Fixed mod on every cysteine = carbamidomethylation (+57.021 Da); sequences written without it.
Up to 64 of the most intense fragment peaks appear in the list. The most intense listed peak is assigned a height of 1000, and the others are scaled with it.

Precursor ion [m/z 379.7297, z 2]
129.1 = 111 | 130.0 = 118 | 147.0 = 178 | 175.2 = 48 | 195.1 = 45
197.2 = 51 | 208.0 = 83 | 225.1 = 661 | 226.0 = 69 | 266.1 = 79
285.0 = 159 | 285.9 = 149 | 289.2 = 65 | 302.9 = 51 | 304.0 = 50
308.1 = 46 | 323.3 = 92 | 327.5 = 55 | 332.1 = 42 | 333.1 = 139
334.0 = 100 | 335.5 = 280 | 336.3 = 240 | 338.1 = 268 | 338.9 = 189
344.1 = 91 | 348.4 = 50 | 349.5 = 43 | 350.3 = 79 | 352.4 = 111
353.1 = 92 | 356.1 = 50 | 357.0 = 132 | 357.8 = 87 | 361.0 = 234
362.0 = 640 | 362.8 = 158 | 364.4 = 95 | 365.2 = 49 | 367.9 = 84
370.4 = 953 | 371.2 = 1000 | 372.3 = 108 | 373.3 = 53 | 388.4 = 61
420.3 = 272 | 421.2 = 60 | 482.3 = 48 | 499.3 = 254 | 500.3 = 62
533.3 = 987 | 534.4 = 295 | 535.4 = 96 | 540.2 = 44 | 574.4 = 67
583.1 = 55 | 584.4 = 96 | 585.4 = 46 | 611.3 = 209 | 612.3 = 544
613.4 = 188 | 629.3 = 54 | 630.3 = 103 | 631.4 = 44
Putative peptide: KPLSASR
Reliability: probable
Mods: none | Chemical formula: C32H59N11O10 | Monoisotopic mass: 757.4446 Da | Explained intensity: 28% | Backbone bonds with an ion: 5 of 6 | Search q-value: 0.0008 | Residues the ladder does not order: A5-S6
Assignments:
175.2 → y_1
208.0 → b_2-H2O
333.1 → y_3
370.4 → precursor-H2O²⁺
420.3 → y_4
421.2 → y_4 isotope
533.3 → y_5
534.4 → y_5 isotope
584.4 → b_6
585.4 → b_6 isotope
630.3 → y_6
631.4 → y_6 isotope

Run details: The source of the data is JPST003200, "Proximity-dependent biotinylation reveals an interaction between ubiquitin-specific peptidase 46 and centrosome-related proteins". Sample species: Mus musculus. Proteolysis was carried out with trypsin. MS2 resolution: low (0.5 m/z tolerance).